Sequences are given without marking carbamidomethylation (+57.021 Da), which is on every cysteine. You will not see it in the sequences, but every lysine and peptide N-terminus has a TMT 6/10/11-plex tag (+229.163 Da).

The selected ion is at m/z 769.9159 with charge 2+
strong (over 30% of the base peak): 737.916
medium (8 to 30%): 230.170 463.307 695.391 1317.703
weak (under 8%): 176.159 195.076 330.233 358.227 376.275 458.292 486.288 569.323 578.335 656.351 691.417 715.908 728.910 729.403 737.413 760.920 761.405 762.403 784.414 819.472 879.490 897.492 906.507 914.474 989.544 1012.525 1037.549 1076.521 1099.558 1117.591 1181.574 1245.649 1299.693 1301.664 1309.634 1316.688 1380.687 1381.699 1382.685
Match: QQM(+15.99)SQLDSK
Match confidence: secure
Molecular formula: C58[13C]8H113N15[15N]2O22S
Precursor mass error: -0.2 ppm
Species: Gallus gallus
Observed mass: 1537.817 Da
Fragment matches: 737.92: p-CH4SO++ | 463.31: y2 | 230.17: whole tag | 1012.53: b7-CH4SO | 358.23: b1 | 486.29: b2 | 376.28: y1 | 458.29: a2 | 906.51: y6 | 330.23: a1 | 578.34: y3 | 761.41: p-NH3++ | 989.54: y7-CH4SO | 1076.52: b7 | 784.41: b5-CH4SO | 691.42: y4 | 819.47: y5 | 569.32: b3-CH4SO | 897.49: b6-CH4SO | 1099.56: b8-CH4SO | 656.35: b4-CH4SO

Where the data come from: Source organism: Gallus gallus. Conditions of this sample: strain: specific-pathogen-free chicken; material: bursa of Fabricius; fraction: 8. The proteins underwent trypsin digestion. Note that the data were acquired on Q Exactive Plus with HCD fragmentation.